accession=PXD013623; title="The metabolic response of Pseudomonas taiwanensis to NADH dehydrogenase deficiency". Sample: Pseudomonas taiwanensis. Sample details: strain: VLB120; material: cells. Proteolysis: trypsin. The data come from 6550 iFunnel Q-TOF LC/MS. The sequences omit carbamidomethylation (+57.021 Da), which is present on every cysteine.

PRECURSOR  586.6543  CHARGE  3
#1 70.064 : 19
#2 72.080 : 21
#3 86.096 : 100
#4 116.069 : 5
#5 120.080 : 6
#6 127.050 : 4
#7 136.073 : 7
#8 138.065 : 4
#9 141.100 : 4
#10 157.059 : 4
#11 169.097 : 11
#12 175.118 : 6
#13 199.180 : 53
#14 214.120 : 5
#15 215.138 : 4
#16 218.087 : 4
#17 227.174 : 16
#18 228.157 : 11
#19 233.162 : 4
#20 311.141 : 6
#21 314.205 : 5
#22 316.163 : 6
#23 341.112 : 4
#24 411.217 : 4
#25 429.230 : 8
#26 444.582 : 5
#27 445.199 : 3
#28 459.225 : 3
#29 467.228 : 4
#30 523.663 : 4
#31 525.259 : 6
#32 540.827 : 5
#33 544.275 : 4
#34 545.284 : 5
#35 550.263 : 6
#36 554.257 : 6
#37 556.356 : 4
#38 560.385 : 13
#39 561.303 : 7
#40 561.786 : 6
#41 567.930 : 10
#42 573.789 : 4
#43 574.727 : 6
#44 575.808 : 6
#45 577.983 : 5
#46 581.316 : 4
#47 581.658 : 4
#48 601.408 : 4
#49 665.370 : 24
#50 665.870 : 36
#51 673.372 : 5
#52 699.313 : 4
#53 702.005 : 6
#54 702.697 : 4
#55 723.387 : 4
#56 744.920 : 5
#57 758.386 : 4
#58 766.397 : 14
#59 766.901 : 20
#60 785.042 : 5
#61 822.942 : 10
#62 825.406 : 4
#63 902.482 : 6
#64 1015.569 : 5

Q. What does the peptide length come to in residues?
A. 15 residues.

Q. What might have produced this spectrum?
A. LLSDPAFLDILTHFR (prob. 0.99)

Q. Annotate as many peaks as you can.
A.
70.064: imm. P
86.096: imm. L/I
120.080: imm. F
141.100: int. PA-CO
169.097: int. PA
175.118: y1
199.180: a2
215.138: int. LT
227.174: b2
314.205: b3
316.163: int. PAF
411.217: b4-H2O
429.230: b4
544.275: int. PAFLD
581.316: y9++
665.370: y11++
665.870: y11++ isotope
673.372: y5
766.397: y13++
766.901: y13++ isotope
822.942: y14++

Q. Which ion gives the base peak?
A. m/z 86.096 is due to imm. L/I, that is, the immonium ion of leucine or isoleucine.